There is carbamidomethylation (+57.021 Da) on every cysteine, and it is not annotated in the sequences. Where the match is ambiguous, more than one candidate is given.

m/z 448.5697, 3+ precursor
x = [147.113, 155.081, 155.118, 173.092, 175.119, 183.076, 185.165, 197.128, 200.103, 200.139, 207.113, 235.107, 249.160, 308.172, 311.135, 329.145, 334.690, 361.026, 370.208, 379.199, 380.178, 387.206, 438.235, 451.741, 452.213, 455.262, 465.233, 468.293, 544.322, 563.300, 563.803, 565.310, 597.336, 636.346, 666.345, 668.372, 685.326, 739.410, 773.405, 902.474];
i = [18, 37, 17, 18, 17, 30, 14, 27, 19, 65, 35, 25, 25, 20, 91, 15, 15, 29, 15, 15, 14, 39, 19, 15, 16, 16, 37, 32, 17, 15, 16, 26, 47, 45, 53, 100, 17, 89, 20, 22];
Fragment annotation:
y1: 147.113
a2: 173.092
b2-H2O: 183.076
int AQ: 200.103
int YA-CO: 207.113
int YA: 235.107
b3-H2O: 311.135
b3: 329.145
y6²⁺: 334.690
y7²⁺: 370.208
y8²⁺: 451.741
y4: 468.293
y10-NH3²⁺: 563.803
y5: 597.336
y6: 668.372
y7: 739.410
y8: 902.474
Best match: EAQLYAAQ[Deamidated]AHLK
Estimated probability: 99%
Mods: deamidation on Q8 | Molecular formula: C60H94N16O19 | Theoretical neutral mass: 1342.6881 Da | Error: -0.6 ppm | Source protein: Nuclear autoantigenic sperm protein (NASP, P49321) | Position in protein: 536-547 | Protein's organism: Homo sapiens | Order not shown by the fragments: E1-Q3, A9-L11

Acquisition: The sample was taken from Homo sapiens. Conditions of this sample: strain: NB4; material: cells; medium: RPMI-1640; method: label-free nanoLC-MS/MS, Q Exactive, Top10 HCD. Digestion enzyme: trypsin. The fragments were produced by HCD.